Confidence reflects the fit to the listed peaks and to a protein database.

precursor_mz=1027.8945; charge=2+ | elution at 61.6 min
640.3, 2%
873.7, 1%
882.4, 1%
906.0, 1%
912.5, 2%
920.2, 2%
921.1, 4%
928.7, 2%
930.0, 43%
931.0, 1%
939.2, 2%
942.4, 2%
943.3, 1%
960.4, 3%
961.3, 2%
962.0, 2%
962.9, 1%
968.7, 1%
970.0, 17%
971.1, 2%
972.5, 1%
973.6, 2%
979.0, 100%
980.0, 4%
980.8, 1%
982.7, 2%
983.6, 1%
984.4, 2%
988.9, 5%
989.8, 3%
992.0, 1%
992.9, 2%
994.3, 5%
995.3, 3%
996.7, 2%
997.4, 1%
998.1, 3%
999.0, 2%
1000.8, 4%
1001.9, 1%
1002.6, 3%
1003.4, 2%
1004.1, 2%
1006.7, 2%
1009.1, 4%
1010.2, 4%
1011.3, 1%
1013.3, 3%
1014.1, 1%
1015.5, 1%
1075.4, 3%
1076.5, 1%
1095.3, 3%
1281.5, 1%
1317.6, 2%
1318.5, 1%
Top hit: LPMGSQC(+57.02)SVDLES(+79.97)AS(+79.97)GEK
Probability correct: 90%
Alternative assignments: -
Molecular formula: C76H129N21O37P2S2
Monoisotopic mass: 2053.7775 Da
Share of listed intensity explained: 43%
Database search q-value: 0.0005
Precursor neutral mass: 2053.774 Da
Order taken from the database: L1-V9, L11-E12, S13-K18
Marked peaks:
ion	m/z
b9	960.4
b9 13C	961.3
precursor-H3PO4^2	979.0
y9-H3PO4	997.4
b10	1075.4
b10 13C	1076.5
y9	1095.3
b12	1317.6
b12 13C	1318.5

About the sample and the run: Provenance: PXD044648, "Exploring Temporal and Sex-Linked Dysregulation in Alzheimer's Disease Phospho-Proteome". Taxon: Mus musculus. Experimental condition: material: hippocampus; time: 9 months of age; extract: TiO2-enriched phosphopeptides. The protein sample was treated with trypsin for digestion. The measurements used LTQ Orbitrap Elite as the mass spectrometer and CID for fragmentation. Fragment masses are of low resolution, good to about 0.5 m/z.